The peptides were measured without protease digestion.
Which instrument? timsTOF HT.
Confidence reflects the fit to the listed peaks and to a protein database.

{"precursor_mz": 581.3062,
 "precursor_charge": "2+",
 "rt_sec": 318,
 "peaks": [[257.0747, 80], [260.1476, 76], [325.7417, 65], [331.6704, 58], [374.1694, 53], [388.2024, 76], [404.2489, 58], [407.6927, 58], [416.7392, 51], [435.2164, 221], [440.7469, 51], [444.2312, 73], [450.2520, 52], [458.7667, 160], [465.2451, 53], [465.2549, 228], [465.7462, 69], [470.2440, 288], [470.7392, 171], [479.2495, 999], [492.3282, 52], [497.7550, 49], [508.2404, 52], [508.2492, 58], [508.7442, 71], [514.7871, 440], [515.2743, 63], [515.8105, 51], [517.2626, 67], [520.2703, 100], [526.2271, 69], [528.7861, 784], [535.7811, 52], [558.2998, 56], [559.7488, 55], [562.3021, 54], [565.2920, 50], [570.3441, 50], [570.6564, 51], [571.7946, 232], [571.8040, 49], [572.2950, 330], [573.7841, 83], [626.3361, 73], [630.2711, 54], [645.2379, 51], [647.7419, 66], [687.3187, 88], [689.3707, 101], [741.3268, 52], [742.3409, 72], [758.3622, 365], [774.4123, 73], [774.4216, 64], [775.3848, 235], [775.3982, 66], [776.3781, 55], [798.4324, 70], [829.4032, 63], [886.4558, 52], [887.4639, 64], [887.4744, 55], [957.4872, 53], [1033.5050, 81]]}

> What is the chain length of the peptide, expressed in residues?
The peptide is 11 residues long.

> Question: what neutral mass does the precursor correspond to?
Take the m/z, subtract 1.00728, multiply what remains by 2, and you get 1160.598 Da.

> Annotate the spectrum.
404.2489 → y_4
774.4123 → y_8
1033.5050 → y_10
517.2626 → y_10^2
260.1476 → b_2
388.2024 → b_3
687.3187 → b_6
758.3622 → b_7
886.4558 → b_8
957.4872 → b_9
479.2495 → b_9^2
528.7861 → b_10^2
508.2492 → y_10-18^2
508.7442 → y_10-17^2
741.3268 → b_7-17
435.2164 → b_8-17^2
470.2440 → b_9-18^2
470.7392 → b_9-17^2
520.2703 → b_10-17^2
572.2950 → prec-18^2

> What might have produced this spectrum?
KMQANNAKAVS
Conf.: secure

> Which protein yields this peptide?
Large ribosomal subunit protein eL29 (Rpl29, P47915), residues 56 to 66.

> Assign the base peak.
m/z 479.2495 corresponds to b_9^2, i.e. the first 9 residues (KMQANNAKA), charge 2+.

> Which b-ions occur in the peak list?
b2, b3, b6, b7, b8, b9 and b10.

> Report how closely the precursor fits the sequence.
Computed m/z 581.3059, giving +0.6 ppm error.